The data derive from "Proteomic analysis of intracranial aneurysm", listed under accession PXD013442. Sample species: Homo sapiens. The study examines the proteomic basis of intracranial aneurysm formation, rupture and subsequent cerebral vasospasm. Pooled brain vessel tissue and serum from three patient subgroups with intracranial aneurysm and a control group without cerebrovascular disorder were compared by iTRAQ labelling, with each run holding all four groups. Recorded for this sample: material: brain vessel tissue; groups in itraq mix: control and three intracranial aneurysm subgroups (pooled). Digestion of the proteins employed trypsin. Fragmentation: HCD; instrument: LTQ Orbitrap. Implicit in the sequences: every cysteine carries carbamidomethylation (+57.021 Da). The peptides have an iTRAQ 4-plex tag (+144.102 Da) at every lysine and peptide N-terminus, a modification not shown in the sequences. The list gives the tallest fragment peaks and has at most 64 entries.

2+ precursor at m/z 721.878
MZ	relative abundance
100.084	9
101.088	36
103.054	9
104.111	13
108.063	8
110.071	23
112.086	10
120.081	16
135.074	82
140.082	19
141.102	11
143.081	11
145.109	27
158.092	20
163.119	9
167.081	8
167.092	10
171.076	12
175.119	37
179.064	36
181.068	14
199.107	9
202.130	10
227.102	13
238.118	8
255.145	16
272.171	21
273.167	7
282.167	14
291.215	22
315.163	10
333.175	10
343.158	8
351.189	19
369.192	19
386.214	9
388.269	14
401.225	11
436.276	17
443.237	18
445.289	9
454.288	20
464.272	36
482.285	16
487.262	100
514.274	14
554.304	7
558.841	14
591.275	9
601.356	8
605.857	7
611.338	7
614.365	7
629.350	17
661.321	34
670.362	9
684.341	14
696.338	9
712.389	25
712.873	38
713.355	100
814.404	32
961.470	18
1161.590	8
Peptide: HSIFTPETNPR
Confidence: firm
Chemical formula: C61[13C]3H99N18[15N]O19
Bond coverage: 8 of 10
Organism: Homo sapiens
Measured neutral mass: 1441.741 Da
Stretches of unproven order: S2-I3, P6-E7
Matched peaks: [(175.119, "y1"), (272.171, "y2"), (386.214, "y3"), (487.262, "y4"), (713.355, "y6"), (814.404, "y7"), (961.470, "y8"), (1161.590, "y10"), (282.167, "b1"), (482.285, "b3"), (629.350, "b4"), (158.092, "y1-NH3"), (255.145, "y2-NH3"), (351.189, "b2-H2O"), (464.272, "b3-H2O"), (611.338, "b4-H2O"), (712.389, "b5-H2O"), (454.288, "a3"), (601.356, "a4"), (712.873, "parent-H2O++"), (199.107, "int(TP)"), (227.102, "int(PE)"), (110.071, "H immonium"), (112.086, "R-NH3 immonium"), (120.081, "F immonium"), (145.109, "cleaved tag")]